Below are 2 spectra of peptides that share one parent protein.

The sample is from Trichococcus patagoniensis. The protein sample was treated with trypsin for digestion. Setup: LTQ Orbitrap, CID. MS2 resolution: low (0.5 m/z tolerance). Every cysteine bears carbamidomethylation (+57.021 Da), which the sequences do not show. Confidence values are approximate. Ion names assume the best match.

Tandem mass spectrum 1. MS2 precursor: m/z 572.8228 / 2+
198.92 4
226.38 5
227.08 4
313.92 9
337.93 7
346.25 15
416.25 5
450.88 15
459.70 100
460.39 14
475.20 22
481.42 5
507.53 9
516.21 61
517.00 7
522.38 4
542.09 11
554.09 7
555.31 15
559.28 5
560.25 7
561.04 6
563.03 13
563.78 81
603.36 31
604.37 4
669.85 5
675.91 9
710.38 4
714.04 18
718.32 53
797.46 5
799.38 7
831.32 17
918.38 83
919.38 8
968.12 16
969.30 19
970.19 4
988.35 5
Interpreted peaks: y3 346.25, y4 475.20, y5 603.36, y6 718.32, y7 831.32, y7++ 416.25, y8 918.38, y8++ 459.70, y9++ 516.21, b2 227.08, b7 799.38, y8-H2O++ 450.88, prec-H2O++ 563.78, y5 iso1 604.37, y8 iso1 919.38
Candidates:
1. ILSIDKENGR, probability 99%

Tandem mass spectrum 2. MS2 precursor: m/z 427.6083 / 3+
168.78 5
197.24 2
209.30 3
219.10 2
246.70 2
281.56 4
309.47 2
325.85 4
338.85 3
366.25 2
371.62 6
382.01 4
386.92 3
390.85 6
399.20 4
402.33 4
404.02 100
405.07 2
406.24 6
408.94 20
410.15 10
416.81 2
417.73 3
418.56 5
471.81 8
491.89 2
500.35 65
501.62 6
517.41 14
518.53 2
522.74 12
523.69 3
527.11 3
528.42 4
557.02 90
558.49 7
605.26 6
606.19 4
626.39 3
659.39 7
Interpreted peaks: y3 402.33, y5 558.49, y6 659.39, y7++ 386.92, y9++ 471.81, y10++ 500.35, y11++ 557.02, y12+++ 404.02
Candidates:
1. APIGAVLTGVVKR, probability 99%

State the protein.
SSU ribosomal protein S1P (C8U37_10772, A0A2T5ILJ9).

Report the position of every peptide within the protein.
ILSIDKENGR (264-273), APIGAVLTGVVKR (293-305).

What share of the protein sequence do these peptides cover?
Residues covered: 23; residues in the protein: 420; coverage: 5%.